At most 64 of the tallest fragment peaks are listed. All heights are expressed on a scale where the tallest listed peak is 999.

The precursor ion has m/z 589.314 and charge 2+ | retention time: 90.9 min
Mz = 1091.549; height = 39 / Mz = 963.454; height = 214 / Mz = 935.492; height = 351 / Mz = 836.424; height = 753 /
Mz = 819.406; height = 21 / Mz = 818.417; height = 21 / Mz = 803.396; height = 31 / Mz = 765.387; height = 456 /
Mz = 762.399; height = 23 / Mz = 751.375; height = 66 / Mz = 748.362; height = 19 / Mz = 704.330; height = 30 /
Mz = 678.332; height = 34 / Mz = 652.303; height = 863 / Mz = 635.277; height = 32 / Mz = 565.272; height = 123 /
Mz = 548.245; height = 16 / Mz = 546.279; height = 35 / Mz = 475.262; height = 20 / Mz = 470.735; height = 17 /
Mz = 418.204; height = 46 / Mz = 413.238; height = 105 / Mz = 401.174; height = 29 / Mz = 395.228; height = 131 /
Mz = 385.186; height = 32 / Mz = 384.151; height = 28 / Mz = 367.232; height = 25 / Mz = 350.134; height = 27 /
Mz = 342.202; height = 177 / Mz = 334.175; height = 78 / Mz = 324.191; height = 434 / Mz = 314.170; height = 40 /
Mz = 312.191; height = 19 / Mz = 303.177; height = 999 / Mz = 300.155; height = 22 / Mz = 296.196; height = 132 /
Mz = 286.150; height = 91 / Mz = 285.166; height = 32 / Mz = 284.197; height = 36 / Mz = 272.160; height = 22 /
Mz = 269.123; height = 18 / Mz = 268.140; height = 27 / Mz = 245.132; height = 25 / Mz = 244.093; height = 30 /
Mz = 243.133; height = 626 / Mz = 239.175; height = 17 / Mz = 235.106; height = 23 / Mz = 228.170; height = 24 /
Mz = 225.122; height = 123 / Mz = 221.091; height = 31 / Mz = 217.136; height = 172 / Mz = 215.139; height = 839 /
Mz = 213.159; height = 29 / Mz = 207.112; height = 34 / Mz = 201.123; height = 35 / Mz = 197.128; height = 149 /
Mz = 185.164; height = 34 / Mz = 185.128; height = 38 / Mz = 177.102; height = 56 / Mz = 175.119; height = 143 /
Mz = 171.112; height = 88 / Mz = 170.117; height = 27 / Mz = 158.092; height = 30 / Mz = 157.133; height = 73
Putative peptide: ELVAISFDQR - 99%
Modifications: none; Calculated mass: 1176.6139 Da; Explained intensity: 83%; Cleavages seen: 8 of 9; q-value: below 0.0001; Protein: Lipoprotein, SmpA/OmlA family (SPO2490, Q5LQJ9); Protein positions: 95-104; Precursor neutral mass: 1176.613 Da
Explained peaks: 175.12 y1; 303.18 y2; 418.20 y3; 565.27 y4; 652.30 y5; 765.39 y6; 836.42 y7; 935.49 y8; 243.13 b2; 342.20 b3; 413.24 b4; 158.09 y1-NH3; 285.17 y2-H2O; 286.15 y2-NH3; 401.17 y3-NH3; 548.25 y4-NH3; 635.28 y5-NH3; 748.36 y6-NH3; 818.42 y7-H2O; 225.12 b2-H2O; 324.19 b3-H2O; 395.23 b4-H2O; 215.14 a2; 157.13 internal AI-CO; 171.11 internal VA; 185.13 internal AI; 185.16 internal LV-CO; 201.12 internal IS; 207.11 internal SF-CO; 213.16 internal LV; 235.11 internal SF; 244.09 internal DQ; 272.16 internal AIS; 284.20 internal LVA; 350.13 internal SFD

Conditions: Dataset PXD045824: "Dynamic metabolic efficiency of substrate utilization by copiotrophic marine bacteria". Species in the dataset: Alteromonas macleodii and Ruegeria pomeroyi DSS-3. The sample: strain: DSS-3; material: cells; medium: acetate. Protease used: trypsin. Instrument used: Orbitrap Fusion.